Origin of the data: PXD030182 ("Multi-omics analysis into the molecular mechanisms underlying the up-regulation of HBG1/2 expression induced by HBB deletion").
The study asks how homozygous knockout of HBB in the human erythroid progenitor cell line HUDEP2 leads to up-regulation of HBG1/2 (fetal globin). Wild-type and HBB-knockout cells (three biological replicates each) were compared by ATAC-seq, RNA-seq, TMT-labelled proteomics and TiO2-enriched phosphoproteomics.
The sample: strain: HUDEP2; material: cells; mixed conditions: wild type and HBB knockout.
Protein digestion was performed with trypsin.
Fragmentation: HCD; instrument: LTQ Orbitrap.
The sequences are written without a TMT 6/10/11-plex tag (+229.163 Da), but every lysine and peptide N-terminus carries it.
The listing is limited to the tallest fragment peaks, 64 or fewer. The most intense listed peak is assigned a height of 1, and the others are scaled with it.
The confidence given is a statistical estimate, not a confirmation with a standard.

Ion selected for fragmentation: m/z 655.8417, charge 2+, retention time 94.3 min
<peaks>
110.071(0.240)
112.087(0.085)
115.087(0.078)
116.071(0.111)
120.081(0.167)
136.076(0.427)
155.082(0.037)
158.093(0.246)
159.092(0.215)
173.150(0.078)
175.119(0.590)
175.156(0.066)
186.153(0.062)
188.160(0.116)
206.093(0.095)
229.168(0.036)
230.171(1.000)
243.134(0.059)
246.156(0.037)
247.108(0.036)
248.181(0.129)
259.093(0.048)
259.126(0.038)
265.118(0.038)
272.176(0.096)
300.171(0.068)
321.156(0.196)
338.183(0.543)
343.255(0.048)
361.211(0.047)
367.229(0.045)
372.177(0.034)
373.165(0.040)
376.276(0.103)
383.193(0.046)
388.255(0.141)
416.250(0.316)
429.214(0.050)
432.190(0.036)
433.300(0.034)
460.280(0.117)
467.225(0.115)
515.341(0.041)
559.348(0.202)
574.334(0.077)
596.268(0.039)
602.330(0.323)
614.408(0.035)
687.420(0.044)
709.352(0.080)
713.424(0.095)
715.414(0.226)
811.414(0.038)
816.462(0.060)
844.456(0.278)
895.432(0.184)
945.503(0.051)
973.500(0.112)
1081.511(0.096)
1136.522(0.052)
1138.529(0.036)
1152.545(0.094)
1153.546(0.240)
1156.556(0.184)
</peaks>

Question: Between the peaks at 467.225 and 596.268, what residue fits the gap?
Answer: The gap is 129.043, which matches glutamate (E), residue mass 129.043.

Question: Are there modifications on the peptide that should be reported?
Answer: Nope.

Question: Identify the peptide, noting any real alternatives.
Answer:
#1 WWLEEYR (near certain)

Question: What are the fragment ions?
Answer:
  230.17 cleaved tag
  175.12 y1
  338.18 y2
  136.08 Imm-Y
  602.33 b2
  416.25 b1
  844.46 b4
  158.09 y1-NH3
  715.41 b3
  159.09 Imm-W
  321.16 y2-NH3
  895.43 y6
  388.26 a1
  467.23 y3
  973.50 b5
  272.18 internal WL-CO
  112.09 Imm-R-NH3
  709.35 y5
  574.33 a2
  300.17 internal WL
  816.46 a4
  243.13 internal LE
  945.50 a5
  429.21 internal WLE
  259.09 internal EE
  687.42 a3
  596.27 y4
  372.18 internal LEE

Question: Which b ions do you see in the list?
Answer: b1, b2, b3, b4 and b5.

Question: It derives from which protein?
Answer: 1,4-alpha-glucan-branching enzyme (GBE1, Q04446), residues 344 to 350.

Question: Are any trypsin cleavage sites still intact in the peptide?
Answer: It has none.